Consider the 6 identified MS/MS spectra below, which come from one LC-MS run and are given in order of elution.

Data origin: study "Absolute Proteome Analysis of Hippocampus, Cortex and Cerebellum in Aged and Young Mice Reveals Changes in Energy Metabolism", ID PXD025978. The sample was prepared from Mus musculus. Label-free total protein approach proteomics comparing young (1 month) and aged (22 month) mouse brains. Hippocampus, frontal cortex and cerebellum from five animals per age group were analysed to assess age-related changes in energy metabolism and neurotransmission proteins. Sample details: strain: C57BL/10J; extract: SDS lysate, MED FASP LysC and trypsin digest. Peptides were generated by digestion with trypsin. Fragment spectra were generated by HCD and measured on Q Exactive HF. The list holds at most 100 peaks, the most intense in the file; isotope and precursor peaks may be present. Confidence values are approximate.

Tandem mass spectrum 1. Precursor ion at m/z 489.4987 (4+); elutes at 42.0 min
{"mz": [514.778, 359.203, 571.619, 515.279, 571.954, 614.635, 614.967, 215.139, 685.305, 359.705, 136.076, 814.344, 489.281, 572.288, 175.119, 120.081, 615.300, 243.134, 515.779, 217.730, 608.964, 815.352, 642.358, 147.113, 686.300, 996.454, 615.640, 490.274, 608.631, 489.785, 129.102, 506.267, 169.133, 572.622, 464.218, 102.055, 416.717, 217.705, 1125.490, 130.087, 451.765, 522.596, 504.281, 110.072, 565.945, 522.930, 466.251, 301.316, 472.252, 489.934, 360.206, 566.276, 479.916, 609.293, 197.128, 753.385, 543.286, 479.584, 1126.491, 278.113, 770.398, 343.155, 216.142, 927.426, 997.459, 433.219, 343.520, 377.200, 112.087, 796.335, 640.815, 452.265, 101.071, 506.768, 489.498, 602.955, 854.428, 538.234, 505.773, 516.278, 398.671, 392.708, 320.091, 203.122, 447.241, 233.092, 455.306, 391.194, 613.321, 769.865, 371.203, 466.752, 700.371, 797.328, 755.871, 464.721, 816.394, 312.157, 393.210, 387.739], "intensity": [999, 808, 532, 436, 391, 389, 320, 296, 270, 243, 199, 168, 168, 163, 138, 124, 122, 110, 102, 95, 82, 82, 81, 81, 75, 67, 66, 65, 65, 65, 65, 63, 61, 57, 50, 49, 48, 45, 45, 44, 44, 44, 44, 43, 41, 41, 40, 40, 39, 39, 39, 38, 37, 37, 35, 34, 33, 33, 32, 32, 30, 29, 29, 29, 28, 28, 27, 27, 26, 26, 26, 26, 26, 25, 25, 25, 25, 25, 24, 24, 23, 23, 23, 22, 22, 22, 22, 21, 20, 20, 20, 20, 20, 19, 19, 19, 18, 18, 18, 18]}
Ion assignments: y1 +R at 175.119, y3 +SE at 391.194, y4 +I at 504.281, y6(2+) +GR at 359.203, y7(2+) +D at 416.717, y8(2+) +V at 466.251, y9(2+) +P at 514.778, y9(3+) at 343.520, y11(2+) +HD at 640.815, y12(3+) +R at 479.584, y13(3+) +E at 522.596, y14(3+) +F at 571.619, y15(3+) +E at 614.635, b2 +LE at 243.134, b7 at 927.426, b7(2+) at 464.218, y6-NH3 at 700.371, y9-H2O(2+) at 505.773, y9-NH3(2+) at 506.267, a2 at 215.139, precursor(4+) at 489.498, int(PV-CO) at 169.133, int(PV) at 197.128, int(DPV) at 312.157, int(FER) at 433.219, int(ERHD) at 538.234, imm(E) at 102.055, imm(H) at 110.072, imm(R-NH3) at 112.087, imm(F) at 120.081, a2 isotope at 216.142, y6(2+) isotope at 359.705, y6(2+) 2nd isotope at 360.206, b7(2+) isotope at 464.721, y8(2+) isotope at 466.752, y12(3+) isotope at 479.916, y9-NH3(2+) isotope at 506.768, y9(2+) isotope at 515.279, y9(2+) 2nd isotope at 515.779, y9(2+) 3rd isotope at 516.278, y13(3+) isotope at 522.930, y14(3+) isotope at 571.954, y14(3+) 2nd isotope at 572.288, y14(3+) 3rd isotope at 572.622, y15(3+) isotope at 614.967, y15(3+) 2nd isotope at 615.300, y15(3+) 3rd isotope at 615.640
Putative peptide: LEFERHDPVDGRISER
Probability: 0.99
Modifications: none
Calculated mass: 1953.9657 Da

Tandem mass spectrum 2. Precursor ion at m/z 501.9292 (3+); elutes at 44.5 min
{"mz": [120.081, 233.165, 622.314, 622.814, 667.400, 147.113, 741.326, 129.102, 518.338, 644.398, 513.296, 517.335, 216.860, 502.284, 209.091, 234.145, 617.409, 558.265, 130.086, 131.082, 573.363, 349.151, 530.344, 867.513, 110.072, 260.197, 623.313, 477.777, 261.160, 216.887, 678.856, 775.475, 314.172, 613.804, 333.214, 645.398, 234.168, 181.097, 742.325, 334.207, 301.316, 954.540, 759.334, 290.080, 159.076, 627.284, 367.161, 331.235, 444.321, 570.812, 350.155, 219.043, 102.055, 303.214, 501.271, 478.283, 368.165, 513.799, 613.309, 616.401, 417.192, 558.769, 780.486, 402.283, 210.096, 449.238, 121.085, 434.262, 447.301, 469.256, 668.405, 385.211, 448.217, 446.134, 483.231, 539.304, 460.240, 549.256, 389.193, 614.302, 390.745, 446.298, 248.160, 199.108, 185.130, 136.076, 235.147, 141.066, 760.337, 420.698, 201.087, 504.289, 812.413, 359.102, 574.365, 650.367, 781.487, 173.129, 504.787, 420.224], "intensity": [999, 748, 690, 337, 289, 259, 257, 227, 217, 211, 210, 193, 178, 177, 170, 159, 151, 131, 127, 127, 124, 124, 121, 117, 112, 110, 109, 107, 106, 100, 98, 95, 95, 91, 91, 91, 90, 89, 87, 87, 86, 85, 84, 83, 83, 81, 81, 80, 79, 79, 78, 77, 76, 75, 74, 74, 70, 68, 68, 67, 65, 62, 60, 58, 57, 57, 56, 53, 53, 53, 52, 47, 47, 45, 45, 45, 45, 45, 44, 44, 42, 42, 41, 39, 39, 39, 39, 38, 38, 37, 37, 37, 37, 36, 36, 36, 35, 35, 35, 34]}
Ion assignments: y1 +K at 147.113, y2 +R at 303.214, y3 +V at 402.283, y4 +Q at 530.344, y5 +H at 667.400, y5(2+) at 334.207, y6 +L at 780.486, y6(2+) at 390.745, y7 +S at 867.513, y7(2+) at 434.262, y8 +S at 954.540, y8(2+) at 477.777, y9(2+) +A at 513.296, y10(2+) +D at 570.812, y11(2+) +C at 622.314, y12(2+) +I at 678.856, b2 +FI at 261.160, y1-H2O at 129.102, y1-NH3 at 130.086, y5-NH3 at 650.367, y9-H2O(2+) at 504.289, y11-H2O(2+) at 613.309, y11-NH3(2+) at 613.804, a2 at 233.165, int(AS-CO) at 131.082, int(AS-H2O) at 141.066, int(AS) at 159.076, int(CD) at 219.043, int(CDA) at 290.080, imm(H) at 110.072, imm(F) at 120.081, imm(F) isotope at 121.085, a2 isotope at 234.168, y8(2+) isotope at 478.283, y9-H2O(2+) isotope at 504.787, y9(2+) isotope at 513.799, y11-NH3(2+) isotope at 614.302, y11(2+) isotope at 622.814, y11(2+) 2nd isotope at 623.313, y5 isotope at 668.405, y6 isotope at 781.487
Putative peptide: FICDASSLHQVRK
Probability: 0.99
Modifications: none
Calculated mass: 1502.7664 Da
Apparently also in the isolation window: EPGTVALVSK [z=2] - y2 at 234.145, y3 at 333.214, y4 at 446.298, y5 at 517.335, y6 at 616.401

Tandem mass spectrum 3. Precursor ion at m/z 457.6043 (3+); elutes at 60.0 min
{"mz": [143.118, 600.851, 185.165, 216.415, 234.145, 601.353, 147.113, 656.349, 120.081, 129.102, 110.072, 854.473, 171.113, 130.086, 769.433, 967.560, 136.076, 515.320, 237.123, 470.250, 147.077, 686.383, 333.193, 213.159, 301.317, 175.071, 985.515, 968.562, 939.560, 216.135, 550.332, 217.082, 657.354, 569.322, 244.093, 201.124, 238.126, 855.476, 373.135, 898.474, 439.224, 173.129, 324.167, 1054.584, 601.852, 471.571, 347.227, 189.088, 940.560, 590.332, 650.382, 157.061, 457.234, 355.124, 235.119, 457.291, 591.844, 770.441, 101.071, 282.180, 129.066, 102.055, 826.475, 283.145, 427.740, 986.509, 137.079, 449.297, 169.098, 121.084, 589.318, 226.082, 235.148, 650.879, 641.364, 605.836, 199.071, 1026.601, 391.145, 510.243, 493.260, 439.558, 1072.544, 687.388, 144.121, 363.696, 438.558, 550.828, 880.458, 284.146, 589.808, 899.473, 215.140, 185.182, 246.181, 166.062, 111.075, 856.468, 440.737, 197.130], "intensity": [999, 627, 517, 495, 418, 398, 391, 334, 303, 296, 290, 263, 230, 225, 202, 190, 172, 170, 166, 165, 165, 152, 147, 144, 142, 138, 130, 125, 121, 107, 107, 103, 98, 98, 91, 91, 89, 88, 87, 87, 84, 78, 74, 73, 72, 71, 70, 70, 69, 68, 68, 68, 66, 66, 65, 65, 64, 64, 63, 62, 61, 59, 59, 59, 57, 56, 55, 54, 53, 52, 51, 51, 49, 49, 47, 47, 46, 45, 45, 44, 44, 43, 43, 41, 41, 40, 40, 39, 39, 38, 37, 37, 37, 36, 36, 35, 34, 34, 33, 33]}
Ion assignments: y1 +K at 147.113, y2 +S at 234.145, y3 +L at 347.227, y5 +PA at 515.320, y8(2+) +RIL at 449.297, y10(2+) +SD at 550.332, y11(2+) +T at 600.851, y12(2+) +V at 650.382, b2 +AV at 171.113, y1-H2O at 129.102, y1-NH3 at 130.086, y2-H2O at 216.135, y4-NH3(2+) at 201.124, y11-H2O(2+) at 591.844, b7-NH3(2+) at 363.696, a2 at 143.118, int(LPA) at 282.180, a2 isotope at 144.121, y2 isotope at 235.148, y10(2+) isotope at 550.828, y11(2+) isotope at 601.353, y11(2+) 2nd isotope at 601.852, y12(2+) isotope at 650.879
Putative peptide: AVTSDRILPALSK
Probability: 0.99
Modifications: none
Calculated mass: 1369.7929 Da
Apparently also in the isolation window: VLSSSEISVHWK [z=3] - b2 at 213.159, y2 at 333.193, y3 at 470.250, y4 at 569.322, y5 at 656.349, y6 at 769.433, y7 at 898.474, y8 at 985.515, y9 at 1072.544

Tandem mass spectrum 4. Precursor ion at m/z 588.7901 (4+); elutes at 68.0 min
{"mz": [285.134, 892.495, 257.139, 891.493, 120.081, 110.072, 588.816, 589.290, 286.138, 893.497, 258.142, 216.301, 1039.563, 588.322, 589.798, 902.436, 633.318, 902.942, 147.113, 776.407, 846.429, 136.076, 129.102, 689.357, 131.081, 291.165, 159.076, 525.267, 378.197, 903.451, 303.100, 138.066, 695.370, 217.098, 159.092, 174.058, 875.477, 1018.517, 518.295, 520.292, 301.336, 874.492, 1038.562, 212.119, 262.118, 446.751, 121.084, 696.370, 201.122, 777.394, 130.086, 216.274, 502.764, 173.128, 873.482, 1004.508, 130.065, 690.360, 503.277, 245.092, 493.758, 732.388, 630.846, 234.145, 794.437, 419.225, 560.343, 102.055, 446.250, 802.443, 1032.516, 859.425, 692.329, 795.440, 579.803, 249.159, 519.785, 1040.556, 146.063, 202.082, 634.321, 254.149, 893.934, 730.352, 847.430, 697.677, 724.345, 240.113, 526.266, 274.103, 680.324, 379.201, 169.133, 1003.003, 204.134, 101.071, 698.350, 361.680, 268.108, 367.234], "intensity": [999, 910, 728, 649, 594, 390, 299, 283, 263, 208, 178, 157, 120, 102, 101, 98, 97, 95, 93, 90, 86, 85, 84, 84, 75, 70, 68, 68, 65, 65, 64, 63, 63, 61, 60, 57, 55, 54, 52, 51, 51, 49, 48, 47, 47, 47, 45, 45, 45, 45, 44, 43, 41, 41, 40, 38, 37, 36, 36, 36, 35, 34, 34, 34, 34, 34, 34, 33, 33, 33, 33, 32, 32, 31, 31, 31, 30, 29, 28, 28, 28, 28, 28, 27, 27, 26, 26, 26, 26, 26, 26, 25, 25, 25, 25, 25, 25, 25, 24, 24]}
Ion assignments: y1 +K at 147.113, y2 +S at 234.145, y3 +G at 291.165, y4 +Q at 419.225, y5 +V at 518.295, y6 +D at 633.318, y7 +V at 732.388, y8 +N at 846.429, y9 +W at 1032.516, y13(2+) at 777.394, y15(2+) +SY at 902.436, y18(3+) +SSI at 697.677, b2 +FN at 262.118, y1-H2O at 129.102, y1-NH3 at 130.086, y15-NH3(2+) at 893.934, b2-NH3 at 245.092, imm(Q) at 101.071, imm(H) at 110.072, imm(F) at 120.081, imm(Y) at 136.076, imm(W) at 159.092, imm(F) isotope at 121.084, y6 isotope at 634.321, y8 isotope at 847.430, y15(2+) isotope at 902.942, y15(2+) 2nd isotope at 903.451
Putative peptide: FNSSISYDRHLWNVDVQGSK
Probability: 0.99
Modifications: none
Calculated mass: 2351.1295 Da
Apparently also in the isolation window: SADTLWDIQK [z=2] - b2 at 159.076, b3 at 274.103, y5 at 689.357, y6 at 802.443, y8 at 1018.517

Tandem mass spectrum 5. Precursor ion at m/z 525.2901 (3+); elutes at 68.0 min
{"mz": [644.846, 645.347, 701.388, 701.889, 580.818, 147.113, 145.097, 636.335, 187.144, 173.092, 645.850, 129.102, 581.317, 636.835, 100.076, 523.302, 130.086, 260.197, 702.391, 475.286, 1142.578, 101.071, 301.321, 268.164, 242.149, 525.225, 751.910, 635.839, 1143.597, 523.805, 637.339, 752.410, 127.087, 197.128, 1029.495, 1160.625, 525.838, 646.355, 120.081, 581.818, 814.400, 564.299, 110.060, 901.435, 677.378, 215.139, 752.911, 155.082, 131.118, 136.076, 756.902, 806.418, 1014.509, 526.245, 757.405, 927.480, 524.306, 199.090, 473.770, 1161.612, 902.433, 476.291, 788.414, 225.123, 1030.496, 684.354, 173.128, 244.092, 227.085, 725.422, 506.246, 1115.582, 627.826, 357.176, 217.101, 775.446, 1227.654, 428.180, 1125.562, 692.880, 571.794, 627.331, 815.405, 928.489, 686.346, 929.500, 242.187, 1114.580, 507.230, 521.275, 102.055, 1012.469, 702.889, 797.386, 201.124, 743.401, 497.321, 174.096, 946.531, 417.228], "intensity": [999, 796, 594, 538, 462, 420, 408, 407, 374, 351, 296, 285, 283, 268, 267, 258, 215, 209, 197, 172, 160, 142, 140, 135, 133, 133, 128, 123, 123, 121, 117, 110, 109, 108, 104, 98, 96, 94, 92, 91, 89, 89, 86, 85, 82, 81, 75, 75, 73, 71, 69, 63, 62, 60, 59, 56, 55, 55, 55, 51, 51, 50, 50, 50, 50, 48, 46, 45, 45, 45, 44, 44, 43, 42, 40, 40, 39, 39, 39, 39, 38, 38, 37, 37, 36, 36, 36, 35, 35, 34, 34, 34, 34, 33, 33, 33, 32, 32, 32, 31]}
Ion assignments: y1 +K at 147.113, y2 +L at 260.197, y4 +SQ at 475.286, y7(2+) +RSD at 417.228, y8 +L at 946.531, y8(2+) at 473.770, y9(2+) +V at 523.302, y10 +D at 1160.625, y10(2+) at 580.818, y11(2+) +Q at 644.846, y12(2+) +I at 701.388, y13(2+) +T at 751.910, b2 +AT at 173.092, y1-H2O at 129.102, y1-NH3 at 130.086, y2-H2O at 242.187, y10-NH3 at 1143.597, y11-H2O(2+) at 635.839, y11-NH3(2+) at 636.335, y12-NH3(2+) at 692.880, y13-NH3(2+) at 743.401, b2-H2O at 155.082, b3-H2O at 268.164, a2 at 145.097, int(TI-CO) at 187.144, int(TI-H2O) at 197.128, int(TI) at 215.139, int(IQ) at 242.149, int(QD) at 244.092, int(IQD) at 357.176, imm(Q) at 101.071, b2 isotope at 174.096, y4 isotope at 476.291, y9(2+) isotope at 523.805, y9(2+) 2nd isotope at 524.306, y10(2+) isotope at 581.317, y10(2+) 2nd isotope at 581.818, y11-NH3(2+) isotope at 636.835, y11-NH3(2+) 2nd isotope at 637.339, y11(2+) isotope at 645.347, y11(2+) 2nd isotope at 645.850, y11(2+) 3rd isotope at 646.355, y12(2+) isotope at 701.889, y12(2+) 2nd isotope at 702.391, y12(2+) 3rd isotope at 702.889, y13(2+) isotope at 752.410, y13(2+) 2nd isotope at 752.911
Putative peptide: ATIQDVLRSDSQLK
Probability: 0.99
Modifications: none
Calculated mass: 1572.8471 Da

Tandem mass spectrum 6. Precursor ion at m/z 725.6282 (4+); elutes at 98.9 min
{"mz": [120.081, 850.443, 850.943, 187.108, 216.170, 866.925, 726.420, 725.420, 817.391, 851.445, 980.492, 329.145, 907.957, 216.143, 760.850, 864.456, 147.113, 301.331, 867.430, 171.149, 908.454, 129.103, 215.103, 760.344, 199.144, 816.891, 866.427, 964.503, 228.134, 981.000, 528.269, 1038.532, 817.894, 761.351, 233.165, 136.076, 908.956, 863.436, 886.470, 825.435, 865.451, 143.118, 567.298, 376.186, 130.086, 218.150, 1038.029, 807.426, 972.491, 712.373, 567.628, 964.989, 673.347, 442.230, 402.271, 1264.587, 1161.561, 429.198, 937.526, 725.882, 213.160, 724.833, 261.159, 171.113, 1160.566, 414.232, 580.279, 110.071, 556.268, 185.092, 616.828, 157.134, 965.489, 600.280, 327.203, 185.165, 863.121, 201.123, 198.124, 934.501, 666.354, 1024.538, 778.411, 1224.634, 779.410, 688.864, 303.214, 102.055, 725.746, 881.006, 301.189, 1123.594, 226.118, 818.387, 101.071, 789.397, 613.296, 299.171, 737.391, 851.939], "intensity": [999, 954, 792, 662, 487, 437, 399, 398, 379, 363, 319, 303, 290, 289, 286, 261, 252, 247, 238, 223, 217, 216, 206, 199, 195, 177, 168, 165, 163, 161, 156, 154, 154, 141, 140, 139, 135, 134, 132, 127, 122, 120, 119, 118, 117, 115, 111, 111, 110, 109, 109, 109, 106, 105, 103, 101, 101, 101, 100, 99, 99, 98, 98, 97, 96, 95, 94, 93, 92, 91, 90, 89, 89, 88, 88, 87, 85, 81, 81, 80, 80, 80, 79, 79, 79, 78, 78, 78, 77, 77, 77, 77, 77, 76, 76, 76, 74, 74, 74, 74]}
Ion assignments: y1 +K at 147.113, y2 +A at 218.150, y4 +AL at 402.271, y14(2+) at 737.391, y16(2+) +PE at 850.443, y16(3+) at 567.298, y17(2+) +D at 907.957, y18(2+) +L at 964.503, y19(2+) +F at 1038.029, b2 +VV at 199.144, b5 +EEA at 528.269, b8 +PSI at 825.435, y1-H2O at 129.103, y1-NH3 at 130.086, y2-NH3 at 201.123, b8-H2O at 807.426, a2 at 171.149, int(QAV) at 299.171, int(FLD) at 376.186, int(VEEA) at 429.198, imm(Q) at 101.071, imm(E) at 102.055, imm(F) at 120.081, y16(3+) isotope at 567.628, y16(2+) isotope at 850.943, y16(2+) 2nd isotope at 851.445, y16(2+) 3rd isotope at 851.939, y17(2+) isotope at 908.454, y17(2+) 2nd isotope at 908.956, y19(2+) isotope at 1038.532
Putative peptide: VVEEAPSIFLDPETRQAMGEQAVALAK
Probability: 0.90
Modifications: none
Calculated mass: 2898.4797 Da
Apparently also in the isolation window: DVGGIVLANACGPCIGQWDRK [z=3] - b2 at 215.103, y2 at 303.214, b4 at 329.145, b5 at 442.230, b8 at 725.420, y6 at 789.397